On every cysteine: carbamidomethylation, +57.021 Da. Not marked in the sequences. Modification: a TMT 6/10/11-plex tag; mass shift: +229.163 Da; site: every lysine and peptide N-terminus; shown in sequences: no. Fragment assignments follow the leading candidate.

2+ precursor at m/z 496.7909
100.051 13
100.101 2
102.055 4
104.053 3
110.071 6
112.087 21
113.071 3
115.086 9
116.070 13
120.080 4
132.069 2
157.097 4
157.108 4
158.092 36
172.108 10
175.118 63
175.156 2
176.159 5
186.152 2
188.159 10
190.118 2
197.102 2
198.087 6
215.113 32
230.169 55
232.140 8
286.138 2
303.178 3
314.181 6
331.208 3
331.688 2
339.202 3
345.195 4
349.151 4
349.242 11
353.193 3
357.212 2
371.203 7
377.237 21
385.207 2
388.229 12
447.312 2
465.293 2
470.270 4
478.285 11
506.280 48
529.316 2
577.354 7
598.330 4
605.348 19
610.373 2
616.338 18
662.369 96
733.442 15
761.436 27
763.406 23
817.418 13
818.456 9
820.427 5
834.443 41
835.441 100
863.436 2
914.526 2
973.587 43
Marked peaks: immonium E at 102.055; immonium R-NH3 at 112.087; immonium F at 120.080; internal VG at 157.097; y1-H2O at 157.108; y1-NH3 at 158.092; y1 at 175.118; y2-NH3 at 215.113; tag ion at 230.169; y2 at 232.140; internal EVG at 286.138; y3-NH3 at 314.181; y3 at 331.208; a1 at 349.242; y4-NH3 at 371.203; b1 at 377.237; internal EVGV at 385.207; y4 at 388.229; y5-NH3 at 470.270; a2 at 478.285; b2 at 506.280; a3 at 577.354; y6-H2O at 598.330; b3 at 605.348; y6 at 616.338; b4 at 662.369; a5 at 733.442; b5 at 761.436; b6 at 818.456
ID: FEVGVGR [99%]
Formula: C42[13C]4H74N11[15N]O12; Monoisotopic mass: 991.5654 Da; Precursor error: +1.9 ppm; Intensity explained: 61%; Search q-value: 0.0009; Precursor neutral mass: 991.567 Da; Order not fixed by the main ion series: none

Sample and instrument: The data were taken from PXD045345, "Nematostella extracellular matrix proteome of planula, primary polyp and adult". The specimen is from Nematostella vectensis. Conditions of this sample: material: decellularized mesoglea (extracellular matrix). Proteolysis was carried out with trypsin. Source instrument: Q Exactive.